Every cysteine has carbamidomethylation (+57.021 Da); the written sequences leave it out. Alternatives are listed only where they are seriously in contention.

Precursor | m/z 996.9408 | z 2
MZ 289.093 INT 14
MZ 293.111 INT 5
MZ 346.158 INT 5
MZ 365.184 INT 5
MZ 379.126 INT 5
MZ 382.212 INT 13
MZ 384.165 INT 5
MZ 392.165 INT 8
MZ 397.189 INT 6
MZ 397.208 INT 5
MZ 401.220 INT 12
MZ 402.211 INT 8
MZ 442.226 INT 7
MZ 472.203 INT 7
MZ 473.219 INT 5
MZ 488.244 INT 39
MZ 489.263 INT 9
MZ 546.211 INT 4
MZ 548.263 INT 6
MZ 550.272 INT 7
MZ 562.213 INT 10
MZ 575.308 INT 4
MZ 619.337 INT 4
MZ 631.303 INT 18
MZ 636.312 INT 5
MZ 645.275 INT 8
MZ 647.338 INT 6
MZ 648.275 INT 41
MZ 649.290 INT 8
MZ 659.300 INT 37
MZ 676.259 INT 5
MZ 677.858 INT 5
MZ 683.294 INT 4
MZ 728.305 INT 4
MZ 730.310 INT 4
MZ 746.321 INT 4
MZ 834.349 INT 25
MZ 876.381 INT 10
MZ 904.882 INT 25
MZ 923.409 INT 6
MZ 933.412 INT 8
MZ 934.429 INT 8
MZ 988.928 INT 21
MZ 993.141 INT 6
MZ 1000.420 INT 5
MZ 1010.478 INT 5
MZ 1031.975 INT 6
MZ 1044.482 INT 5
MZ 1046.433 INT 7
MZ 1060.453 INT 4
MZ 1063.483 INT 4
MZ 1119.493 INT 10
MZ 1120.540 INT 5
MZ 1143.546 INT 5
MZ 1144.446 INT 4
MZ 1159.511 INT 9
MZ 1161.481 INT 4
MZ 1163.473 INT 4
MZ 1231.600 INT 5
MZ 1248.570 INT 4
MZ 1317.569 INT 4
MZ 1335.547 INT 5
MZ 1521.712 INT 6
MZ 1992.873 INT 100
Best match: ALCQWSEGQVWCSPER
Match probability: 0.99
Modified residues: only the fixed ones | Formula: C85H125N25O27S2 | Calculated monoisotopic mass: 1991.8618 Da | Precursor error: +2.6 ppm | Explained intensity: 51% | Bond coverage: 9 of 15 | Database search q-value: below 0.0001 | Order not shown by the fragments: A1-L2, C3-Q4, E7-Q9, P14-R16
Fragment annotation: [(401.220, "y3"), (473.219, "b4"), (488.244, "y4"), (631.303, "a5"), (648.275, "y5"), (659.300, "b5"), (728.305, "b6-18"), (746.321, "b6"), (834.349, "y6"), (904.882, "y14^2"), (933.412, "y7"), (1060.453, "b9"), (1159.511, "b10"), (1317.569, "y11-17"), (1992.873, "prec")]

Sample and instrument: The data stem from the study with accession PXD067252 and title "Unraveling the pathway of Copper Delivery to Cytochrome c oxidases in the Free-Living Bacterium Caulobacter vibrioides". The sample material stems from Caulobacter vibrioides NA1000. Recorded for this sample: strain: NA1000; material: whole cells. Proteins were digested with trypsin. The data come from timsTOF Pro.